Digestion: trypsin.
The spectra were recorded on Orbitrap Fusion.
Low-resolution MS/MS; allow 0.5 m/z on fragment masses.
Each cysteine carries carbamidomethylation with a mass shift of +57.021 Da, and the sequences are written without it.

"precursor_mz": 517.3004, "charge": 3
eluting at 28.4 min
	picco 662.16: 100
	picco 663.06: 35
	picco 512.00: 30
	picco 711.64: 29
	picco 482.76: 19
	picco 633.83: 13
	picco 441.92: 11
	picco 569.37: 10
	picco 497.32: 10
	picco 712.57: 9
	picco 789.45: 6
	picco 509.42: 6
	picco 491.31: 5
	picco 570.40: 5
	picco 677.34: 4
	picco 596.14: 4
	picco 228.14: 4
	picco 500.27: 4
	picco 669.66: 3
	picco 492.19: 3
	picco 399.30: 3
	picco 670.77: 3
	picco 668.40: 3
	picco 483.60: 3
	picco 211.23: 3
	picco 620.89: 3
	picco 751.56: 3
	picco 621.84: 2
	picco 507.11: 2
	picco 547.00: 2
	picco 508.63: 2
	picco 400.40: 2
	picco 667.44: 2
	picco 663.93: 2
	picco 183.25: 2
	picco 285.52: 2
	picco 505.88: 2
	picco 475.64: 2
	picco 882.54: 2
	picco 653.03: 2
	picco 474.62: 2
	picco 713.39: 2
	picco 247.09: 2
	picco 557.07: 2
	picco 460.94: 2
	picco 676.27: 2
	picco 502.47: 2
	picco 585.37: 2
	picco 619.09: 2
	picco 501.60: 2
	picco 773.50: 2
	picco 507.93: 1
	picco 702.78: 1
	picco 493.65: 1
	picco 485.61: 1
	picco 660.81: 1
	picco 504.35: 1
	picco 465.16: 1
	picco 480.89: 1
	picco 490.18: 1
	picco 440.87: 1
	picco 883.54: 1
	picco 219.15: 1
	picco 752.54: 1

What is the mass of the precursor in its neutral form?
It is 1548.879 Da, since (m/z − 1.00728) × 3 gives that value.

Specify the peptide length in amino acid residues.
A total of 14 residues.

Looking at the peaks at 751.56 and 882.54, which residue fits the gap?
Subtraction gives 130.98, which matches the residue mass of methionine (M) (131.04).

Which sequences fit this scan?
KVPLALEMVGLSHR (secure, 99%)

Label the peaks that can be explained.
228.14 [b2], 399.30 [y3], 441.92 [b8(2+) or y12(3+)], 482.76 [b9-18(2+) or b9-17(2+)], 509.42 [b5], 569.37 [y5], 570.40 [y5 13C], 662.16 [y12(2+)], 668.40 [y6], 711.64 [y13(2+)], 751.56 [b7], 752.54 [b7 13C], 882.54 [b8], 883.54 [b8 13C]